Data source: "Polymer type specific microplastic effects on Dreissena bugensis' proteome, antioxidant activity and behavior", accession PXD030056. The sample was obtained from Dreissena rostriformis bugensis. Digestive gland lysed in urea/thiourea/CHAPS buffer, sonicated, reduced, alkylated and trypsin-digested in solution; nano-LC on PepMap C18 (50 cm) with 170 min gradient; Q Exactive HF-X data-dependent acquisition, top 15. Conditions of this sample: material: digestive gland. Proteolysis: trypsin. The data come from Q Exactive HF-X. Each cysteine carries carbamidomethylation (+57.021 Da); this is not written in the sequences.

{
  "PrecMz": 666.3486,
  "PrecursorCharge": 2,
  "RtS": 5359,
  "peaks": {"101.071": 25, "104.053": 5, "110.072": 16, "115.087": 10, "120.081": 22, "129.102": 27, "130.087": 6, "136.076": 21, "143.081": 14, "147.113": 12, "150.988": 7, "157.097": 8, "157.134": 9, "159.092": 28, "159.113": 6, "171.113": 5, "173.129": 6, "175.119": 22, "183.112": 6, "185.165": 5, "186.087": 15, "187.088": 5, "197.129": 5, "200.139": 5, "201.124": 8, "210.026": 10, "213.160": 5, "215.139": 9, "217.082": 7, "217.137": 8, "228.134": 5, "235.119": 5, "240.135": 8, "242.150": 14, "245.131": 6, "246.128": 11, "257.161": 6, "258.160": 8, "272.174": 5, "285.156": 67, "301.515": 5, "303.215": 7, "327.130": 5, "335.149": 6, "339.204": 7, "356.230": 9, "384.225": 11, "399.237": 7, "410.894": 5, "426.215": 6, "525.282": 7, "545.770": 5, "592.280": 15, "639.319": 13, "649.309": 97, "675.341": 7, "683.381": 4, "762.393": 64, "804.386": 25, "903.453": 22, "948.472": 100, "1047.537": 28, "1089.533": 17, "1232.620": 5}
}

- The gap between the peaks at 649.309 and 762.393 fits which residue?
  The peaks are 113.084 apart, matching leucine or isoleucine (L/I) with residue mass 113.084.

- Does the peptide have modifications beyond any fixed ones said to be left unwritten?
  Negative.

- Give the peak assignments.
  101.07 → Imm-Q
129.10 → a2
157.10 → b2
159.09 → Imm-W
171.11 → internal-LG
173.13 → internal-SI-CO
175.12 → y1
183.11 → internal-SI-H2O
186.09 → internal-GQ
200.14 → internal-QV-CO
201.12 → internal-SI
228.13 → internal-QV
257.16 → a3
285.16 → b3
335.15 → y2
356.23 → a4
384.23 → b4
399.24 → internal-VWL
649.31 → y6
762.39 → y7
948.47 → y8
1047.54 → y9
1232.62 → y11

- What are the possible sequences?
  1. VGQVWLGGSICR (0.99)

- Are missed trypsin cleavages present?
  No site was missed.